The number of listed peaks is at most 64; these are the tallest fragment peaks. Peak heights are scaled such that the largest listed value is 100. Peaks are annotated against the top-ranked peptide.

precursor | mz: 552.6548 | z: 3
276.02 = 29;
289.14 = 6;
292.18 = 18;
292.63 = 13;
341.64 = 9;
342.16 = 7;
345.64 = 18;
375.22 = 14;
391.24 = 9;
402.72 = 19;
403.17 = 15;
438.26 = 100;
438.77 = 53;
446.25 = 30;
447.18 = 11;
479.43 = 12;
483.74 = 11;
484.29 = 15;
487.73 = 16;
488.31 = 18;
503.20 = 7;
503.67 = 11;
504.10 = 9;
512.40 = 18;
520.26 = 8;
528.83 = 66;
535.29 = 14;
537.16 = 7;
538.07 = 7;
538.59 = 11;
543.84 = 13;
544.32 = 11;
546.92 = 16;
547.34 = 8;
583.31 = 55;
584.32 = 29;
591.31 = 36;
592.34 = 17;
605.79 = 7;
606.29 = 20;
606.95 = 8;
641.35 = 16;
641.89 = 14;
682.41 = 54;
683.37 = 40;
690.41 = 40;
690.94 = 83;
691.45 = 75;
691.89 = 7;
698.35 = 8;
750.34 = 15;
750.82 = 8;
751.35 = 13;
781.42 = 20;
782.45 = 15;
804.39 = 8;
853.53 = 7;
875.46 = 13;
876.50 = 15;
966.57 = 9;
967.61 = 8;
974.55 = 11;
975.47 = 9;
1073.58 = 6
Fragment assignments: 375.22: y3 +LSR, 446.25: y4 +A, 583.31: y5 +H, 292.18: y5²⁺, 682.41: y6 +V, 341.64: y6²⁺, 781.42: y7 +V, 391.24: y7²⁺, 966.57: y9 +NA, 483.74: y9²⁺, 520.26: b2 +[+304.2071]-QS, 591.31: b3 +A, 690.41: b4 +V, 804.39: b5 +N, 875.46: b6 +A, 438.26: b6²⁺, 974.55: b7 +V, 487.73: b7²⁺, 1073.58: b8 +V, 537.16: b8²⁺, 606.29: b9²⁺ +H, 641.35: b10²⁺ +A, 698.35: b11²⁺ +L, 503.20: b2-NH3, 546.92: prec-H2O³⁺, 447.18: y4+i, 592.34: b3+i
Putative IDs:
#1 [+304.2071]-QSAVNAVVHALSR, 0.99
Molecular formula: C65[13C]7H123N21[15N]2O21
Calculated monoisotopic mass: 1654.9439 Da
Error: -0.8 ppm
Matched intensity: 44%
Organism: Streptomyces formicae

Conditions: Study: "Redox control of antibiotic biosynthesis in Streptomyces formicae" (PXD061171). The sample was prepared from Streptomyces formicae. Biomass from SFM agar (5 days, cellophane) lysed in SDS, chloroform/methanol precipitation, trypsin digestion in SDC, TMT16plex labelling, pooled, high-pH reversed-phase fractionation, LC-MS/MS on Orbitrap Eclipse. Recorded for this sample: material: whole-cell biomass; medium: SFM agar; time: 5 days growth. Protease for the digest: trypsin. Fragment spectra were generated by CID and measured on Orbitrap Eclipse. Fragment masses are of low resolution, good to about 0.5 m/z.